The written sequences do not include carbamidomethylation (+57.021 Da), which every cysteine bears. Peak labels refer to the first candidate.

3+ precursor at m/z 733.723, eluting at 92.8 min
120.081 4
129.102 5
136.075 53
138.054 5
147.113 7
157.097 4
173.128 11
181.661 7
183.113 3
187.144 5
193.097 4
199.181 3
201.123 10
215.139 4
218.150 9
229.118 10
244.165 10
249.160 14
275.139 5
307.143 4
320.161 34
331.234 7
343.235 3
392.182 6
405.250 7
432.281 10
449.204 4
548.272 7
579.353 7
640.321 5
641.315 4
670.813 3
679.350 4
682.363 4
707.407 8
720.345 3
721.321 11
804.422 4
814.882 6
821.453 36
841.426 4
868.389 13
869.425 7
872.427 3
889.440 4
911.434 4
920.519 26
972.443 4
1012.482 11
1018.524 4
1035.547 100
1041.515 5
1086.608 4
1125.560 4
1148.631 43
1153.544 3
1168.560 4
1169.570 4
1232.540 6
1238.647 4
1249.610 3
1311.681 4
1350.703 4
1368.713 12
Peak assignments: y1 +K = 147.11 | y2 +P = 244.17 | y3 +V = 343.24 | b8 = 679.35 | b9 +W[Trp->Kynurenin] = 869.43 | b16 2+ = 872.43 | y1-H2O = 129.10 | b19-NH3 2+ = 1018.52 | a9 = 841.43 | immonium Y = 136.08
Top hit: AAAHGATVW[Trp->Kynurenin]VQDYQLQLVPK
How sure: outside chance
Also possible: MARGGEPAVRLQQLCGAVSAK (outside chance)
Neutral mass: 2198.147 Da

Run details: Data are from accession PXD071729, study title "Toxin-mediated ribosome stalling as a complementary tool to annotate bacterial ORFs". Organism: Mycobacterium tuberculosis H37Rv. enzyme=trypsin. The spectra were recorded on Orbitrap Eclipse.